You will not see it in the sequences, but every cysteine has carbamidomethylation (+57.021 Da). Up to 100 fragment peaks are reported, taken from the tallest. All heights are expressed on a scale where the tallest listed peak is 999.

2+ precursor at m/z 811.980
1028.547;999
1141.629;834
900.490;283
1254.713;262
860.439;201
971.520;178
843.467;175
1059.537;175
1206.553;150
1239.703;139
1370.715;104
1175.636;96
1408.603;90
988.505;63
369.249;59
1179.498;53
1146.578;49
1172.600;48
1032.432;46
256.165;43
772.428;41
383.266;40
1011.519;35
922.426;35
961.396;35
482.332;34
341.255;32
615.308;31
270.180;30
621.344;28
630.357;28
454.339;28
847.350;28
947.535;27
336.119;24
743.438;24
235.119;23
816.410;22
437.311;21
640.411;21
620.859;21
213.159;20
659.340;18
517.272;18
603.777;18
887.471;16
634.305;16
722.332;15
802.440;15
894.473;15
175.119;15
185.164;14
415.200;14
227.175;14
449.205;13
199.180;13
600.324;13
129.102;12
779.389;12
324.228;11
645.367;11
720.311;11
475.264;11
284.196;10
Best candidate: VGVLIIGAGPTGLGAATR (99%)
PTMs: none
Molecular formula: C72H127N21O21
Theoretical neutral mass: 1621.9515 Da
Share of listed intensity explained: 63%
Order not shown by the fragments: V1-V3, P10-T11, G12-L13, G14-T17
Peak assignments: y12+ (1028.547); y13+ (1141.629); y10+ (900.490); y14+ (1254.713); y11+ (971.520); y9+ (843.467); b4+ (369.249); b3+ (256.165); internal-GVLI (383.266); y12-NH3+ (1011.519); b5+ (482.332); a4+ (341.255); internal-GVL (270.180); a5+ (454.339); internal-VL (213.159); y1+ (175.119); internal-VL-CO (185.164); internal-LI (227.175); internal-LI-CO (199.180); a2+ (129.102); y7+ (645.367); y5+ (475.264); internal-IIG (284.196)

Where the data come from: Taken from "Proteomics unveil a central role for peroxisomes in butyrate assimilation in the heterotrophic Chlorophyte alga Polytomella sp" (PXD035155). Species sampled: Polytomella sp. SAG 198.80. Proteolysis: trypsin. Which instrument? Q Exactive HF.